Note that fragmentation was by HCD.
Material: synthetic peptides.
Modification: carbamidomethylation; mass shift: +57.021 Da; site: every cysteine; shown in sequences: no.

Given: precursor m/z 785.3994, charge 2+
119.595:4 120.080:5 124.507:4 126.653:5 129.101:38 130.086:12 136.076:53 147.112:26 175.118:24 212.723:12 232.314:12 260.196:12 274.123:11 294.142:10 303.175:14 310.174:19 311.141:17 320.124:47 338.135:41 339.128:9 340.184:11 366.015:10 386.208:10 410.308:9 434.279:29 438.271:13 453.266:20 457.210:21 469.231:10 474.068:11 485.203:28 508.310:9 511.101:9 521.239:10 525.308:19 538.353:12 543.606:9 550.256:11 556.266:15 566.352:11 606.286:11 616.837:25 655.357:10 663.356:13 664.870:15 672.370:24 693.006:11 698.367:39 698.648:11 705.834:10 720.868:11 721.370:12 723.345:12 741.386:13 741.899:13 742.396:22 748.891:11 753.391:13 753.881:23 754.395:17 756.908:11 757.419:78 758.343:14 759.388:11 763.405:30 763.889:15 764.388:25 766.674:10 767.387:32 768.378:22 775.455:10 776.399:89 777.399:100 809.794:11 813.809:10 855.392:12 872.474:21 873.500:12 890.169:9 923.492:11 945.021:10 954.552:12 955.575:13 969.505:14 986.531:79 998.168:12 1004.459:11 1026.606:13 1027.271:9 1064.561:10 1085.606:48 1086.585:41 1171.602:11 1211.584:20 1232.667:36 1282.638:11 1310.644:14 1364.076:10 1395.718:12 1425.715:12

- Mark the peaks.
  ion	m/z
y1	147.112
y2	310.174
y3	438.271
y4	525.308
y5	672.370
y7	872.474
y8	986.531
y9	1085.606
y10	1232.667
y10^2+	616.837
y11	1395.718
y11^2+	698.367
b3	338.135
b4	485.203
y1-H2O	129.101
y1-NH3	130.086
y8-NH3	969.505
b3-H2O	320.124
a4	457.210
p-H2O^2+	776.399
imm(F)	120.080
imm(Y)	136.076

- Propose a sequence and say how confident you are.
  SSYFVNSLFSKYK (almost certain)

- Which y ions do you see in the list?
  y1, y2, y3, y4, y5, y7, y8, y9, y10 and y11.

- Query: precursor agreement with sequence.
  Since the calculated m/z is 785.4010, the error works out to -2.1 ppm.

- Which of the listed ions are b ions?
  b3 and b4.

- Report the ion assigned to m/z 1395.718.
  The identity of the m/z 1395.718 peak is y11: the last 11 residues (YFVNSLFSKYK), charge 1+.